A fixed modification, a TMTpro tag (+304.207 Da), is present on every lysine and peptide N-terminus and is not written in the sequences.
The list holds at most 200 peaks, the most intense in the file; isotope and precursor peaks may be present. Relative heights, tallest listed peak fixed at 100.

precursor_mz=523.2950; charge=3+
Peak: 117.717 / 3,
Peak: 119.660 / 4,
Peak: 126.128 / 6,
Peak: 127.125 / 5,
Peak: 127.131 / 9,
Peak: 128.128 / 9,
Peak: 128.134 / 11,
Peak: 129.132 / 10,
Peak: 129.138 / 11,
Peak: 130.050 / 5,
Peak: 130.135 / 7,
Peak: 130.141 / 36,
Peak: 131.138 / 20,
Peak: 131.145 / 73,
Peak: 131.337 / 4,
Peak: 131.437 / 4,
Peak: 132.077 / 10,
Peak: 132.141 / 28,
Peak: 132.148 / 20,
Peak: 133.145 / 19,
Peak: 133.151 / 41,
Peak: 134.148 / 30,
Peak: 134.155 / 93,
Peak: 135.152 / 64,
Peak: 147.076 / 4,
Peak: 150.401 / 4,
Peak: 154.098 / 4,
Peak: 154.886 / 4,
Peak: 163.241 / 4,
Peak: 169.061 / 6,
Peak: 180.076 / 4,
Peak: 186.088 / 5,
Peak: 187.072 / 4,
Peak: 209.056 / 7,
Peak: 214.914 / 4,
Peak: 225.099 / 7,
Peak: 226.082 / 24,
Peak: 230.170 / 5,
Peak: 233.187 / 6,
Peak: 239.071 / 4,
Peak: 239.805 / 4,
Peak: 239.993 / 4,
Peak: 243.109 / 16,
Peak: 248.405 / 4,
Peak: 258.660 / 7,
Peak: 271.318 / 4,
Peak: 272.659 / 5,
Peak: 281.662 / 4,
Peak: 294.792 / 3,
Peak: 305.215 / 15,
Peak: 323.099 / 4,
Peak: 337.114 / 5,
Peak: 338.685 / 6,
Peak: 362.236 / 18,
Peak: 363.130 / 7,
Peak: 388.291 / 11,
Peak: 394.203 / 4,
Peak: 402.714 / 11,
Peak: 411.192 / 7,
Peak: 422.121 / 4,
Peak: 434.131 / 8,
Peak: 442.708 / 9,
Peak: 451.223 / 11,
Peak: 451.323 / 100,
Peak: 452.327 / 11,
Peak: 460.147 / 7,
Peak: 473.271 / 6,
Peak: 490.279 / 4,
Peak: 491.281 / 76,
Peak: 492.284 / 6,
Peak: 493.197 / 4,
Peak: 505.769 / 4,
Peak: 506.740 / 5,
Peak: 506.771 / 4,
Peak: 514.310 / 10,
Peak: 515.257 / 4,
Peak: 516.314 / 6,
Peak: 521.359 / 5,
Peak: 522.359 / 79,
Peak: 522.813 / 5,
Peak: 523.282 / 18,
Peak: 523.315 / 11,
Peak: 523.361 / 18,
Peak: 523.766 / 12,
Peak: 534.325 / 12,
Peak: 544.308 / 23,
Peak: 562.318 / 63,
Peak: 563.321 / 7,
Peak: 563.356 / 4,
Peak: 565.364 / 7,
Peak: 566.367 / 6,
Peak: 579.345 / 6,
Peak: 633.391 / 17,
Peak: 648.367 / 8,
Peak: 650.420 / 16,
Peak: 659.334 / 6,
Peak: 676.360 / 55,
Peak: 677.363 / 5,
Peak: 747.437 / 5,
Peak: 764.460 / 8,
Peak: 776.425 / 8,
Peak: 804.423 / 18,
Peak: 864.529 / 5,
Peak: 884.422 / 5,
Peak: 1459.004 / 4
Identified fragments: 451.32 [y_1 +K], 650.42 [y_3 +QA], 764.46 [y_4 +N], 362.24 [b_1 +G], 491.28 [b_2 +E], 562.32 [b_3 +A], 676.36 [b_4 +N], 804.42 [b_5 +Q], 633.39 [y_3-NH3], 747.44 [y_4-NH3], 473.27 [b_2-H2O], 544.31 [b_3-H2O], 659.33 [b_4-NH3], 534.33 [a_3], 648.37 [a_4], 776.43 [a_5], 186.09 [int AN], 243.11 [int NQ], 305.22 [cleaved tag], 126.13 [reporter ion], 127.13 [reporter ion], 127.13 [reporter ion], 128.13 [reporter ion], 128.13 [reporter ion], 129.13 [reporter ion], 129.14 [reporter ion], 130.14 [reporter ion], 130.14 [reporter ion], 131.14 [reporter ion], 131.15 [reporter ion], 132.14 [reporter ion], 132.15 [reporter ion], 133.15 [reporter ion], 133.15 [reporter ion], 134.15 [reporter ion], 134.16 [reporter ion], 135.15 [reporter ion], 452.33 [y_1 M+1], 492.28 [b_2 M+1], 563.32 [b_3 M+1], 677.36 [b_4 M+1]
Leading candidate: GEANQNQAK
Confidence: secure
PTMs: only the fixed ones | Elemental formula: C53[13C]14H112N16[15N]4O22 | Monoisotopic mass: 1566.8611 Da | Error: +1.3 ppm | Explained intensity: 68% | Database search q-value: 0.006 | Species: Mus musculus | Stretches of unproven order: Q7-A8

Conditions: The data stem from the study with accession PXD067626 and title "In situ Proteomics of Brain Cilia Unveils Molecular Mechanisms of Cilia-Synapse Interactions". Sample species: Mus musculus. Recorded for this sample: extract: streptavidin-enriched biotinylated proteins; fraction: fraction 3. Protease for the digest: trypsin. The peptide ions were fragmented by HCD.